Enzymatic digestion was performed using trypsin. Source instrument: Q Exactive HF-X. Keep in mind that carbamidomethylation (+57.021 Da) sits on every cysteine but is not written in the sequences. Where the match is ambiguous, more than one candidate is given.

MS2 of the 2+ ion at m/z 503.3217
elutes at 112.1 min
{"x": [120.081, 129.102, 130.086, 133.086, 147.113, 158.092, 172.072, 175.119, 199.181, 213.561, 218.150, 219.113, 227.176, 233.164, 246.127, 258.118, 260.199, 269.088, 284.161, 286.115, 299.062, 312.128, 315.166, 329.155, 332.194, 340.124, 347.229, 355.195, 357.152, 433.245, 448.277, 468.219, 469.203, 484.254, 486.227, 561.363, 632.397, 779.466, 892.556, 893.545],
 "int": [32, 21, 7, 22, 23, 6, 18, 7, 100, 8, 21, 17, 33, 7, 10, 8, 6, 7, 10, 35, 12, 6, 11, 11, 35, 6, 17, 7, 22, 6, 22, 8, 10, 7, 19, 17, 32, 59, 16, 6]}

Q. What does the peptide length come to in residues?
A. Length: 9 residues.

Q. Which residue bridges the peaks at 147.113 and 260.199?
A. The separation is 113.086, consistent with leucine or isoleucine (L/I) at residue mass 113.084.

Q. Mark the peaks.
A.
m/z 147.11: y1
m/z 260.20: y2
m/z 347.23: y3
m/z 448.28: y4
m/z 561.36: y5
m/z 632.40: y6
m/z 779.47: y7
m/z 892.56: y8
m/z 227.18: b2
m/z 129.10: y1-18
m/z 130.09: y1-17
m/z 199.18: a2
m/z 219.11: int(FA)
m/z 433.25: int(FALT)
m/z 120.08: imm F

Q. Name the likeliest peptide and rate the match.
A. ILFALTSIK (secure)